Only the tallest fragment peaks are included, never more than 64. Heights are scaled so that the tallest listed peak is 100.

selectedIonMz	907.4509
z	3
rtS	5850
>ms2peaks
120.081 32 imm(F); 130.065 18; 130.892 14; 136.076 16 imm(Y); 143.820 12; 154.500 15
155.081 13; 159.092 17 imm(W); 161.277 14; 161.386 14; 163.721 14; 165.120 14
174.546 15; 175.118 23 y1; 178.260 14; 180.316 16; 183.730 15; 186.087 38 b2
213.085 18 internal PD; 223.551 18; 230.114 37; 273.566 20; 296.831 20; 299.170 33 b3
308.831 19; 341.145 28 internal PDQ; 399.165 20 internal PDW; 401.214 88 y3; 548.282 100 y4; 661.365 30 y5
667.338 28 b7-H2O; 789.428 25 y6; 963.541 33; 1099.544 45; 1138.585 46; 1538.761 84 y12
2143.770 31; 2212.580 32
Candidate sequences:
* ANLVDATPDWVPDQVFYQIFPER (0.90)
Theoretical neutral mass: 2719.3282 Da
Mass error: +1.0 ppm
Matched intensity: 54%
Backbone bonds with an ion: 8 of 22
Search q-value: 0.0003
From protein: Maltodextrin glucosidase (THSYN_08350, A0A2K8U5X6)
Taxon: Candidatus Thiodictyon
Precursor neutral mass: 2719.331 Da

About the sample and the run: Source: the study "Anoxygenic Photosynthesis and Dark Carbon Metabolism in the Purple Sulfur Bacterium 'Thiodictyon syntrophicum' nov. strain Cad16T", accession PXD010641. Organism of origin: Candidatus Thiodictyon syntrophicum str. Cad16. Conditions of this sample: strain: Cad16T; genome: GCA_002813775.1; material: cells from in situ dialysis bag culture; medium: autotrophic Pfennig's medium II; setting: Lake Cadagno chemocline, in situ. Proteins were subjected to digestion with trypsin. Instrument = Q Exactive; fragmentation = HCD.